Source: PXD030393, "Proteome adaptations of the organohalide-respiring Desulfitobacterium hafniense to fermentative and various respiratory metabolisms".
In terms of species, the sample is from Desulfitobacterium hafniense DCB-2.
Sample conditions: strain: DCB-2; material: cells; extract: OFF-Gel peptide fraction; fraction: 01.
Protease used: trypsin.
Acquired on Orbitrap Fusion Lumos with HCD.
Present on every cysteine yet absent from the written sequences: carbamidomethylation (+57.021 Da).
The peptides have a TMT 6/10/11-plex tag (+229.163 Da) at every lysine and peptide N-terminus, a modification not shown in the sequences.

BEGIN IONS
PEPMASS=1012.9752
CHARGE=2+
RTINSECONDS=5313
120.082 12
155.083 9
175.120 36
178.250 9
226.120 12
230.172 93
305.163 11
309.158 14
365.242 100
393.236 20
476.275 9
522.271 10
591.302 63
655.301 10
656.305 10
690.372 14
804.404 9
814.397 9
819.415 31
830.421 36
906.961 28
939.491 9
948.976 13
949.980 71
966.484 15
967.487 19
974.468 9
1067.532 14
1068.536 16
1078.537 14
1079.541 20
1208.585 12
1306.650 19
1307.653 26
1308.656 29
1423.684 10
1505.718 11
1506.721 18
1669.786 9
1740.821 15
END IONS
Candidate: YM[+15.9949]DVEFTPGAM[+15.9949]EAFR, good
Modified residues: oxidation on M2 and oxidation on M11
Molecular formula: C87[13C]4H134N19[15N]O28S2
Calculated mass: 2023.9222 Da
Backbone bonds with an ion: 4 of 14
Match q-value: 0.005
Source protein: D-lactate dehydrogenase (Cytochrome) (Dhaf_4382, B8FVI5)
Residues whose order the peaks leave open: M2-D3, V4-M11, E12-F14
Matched peaks: 120.082 = immonium F | 175.120 = y1 | 226.120 = int. PGA | 230.172 = whole tag | 305.163 = y2-17 | 365.242 = a1 | 393.236 = b1 | 522.271 = y4 | 655.301 = b3 | 830.421 = y8-64 | 1078.537 = y10-64 | 1306.650 = y12-64 | 1307.653 = y12-64 isotope | 1308.656 = y12-64 2nd isotope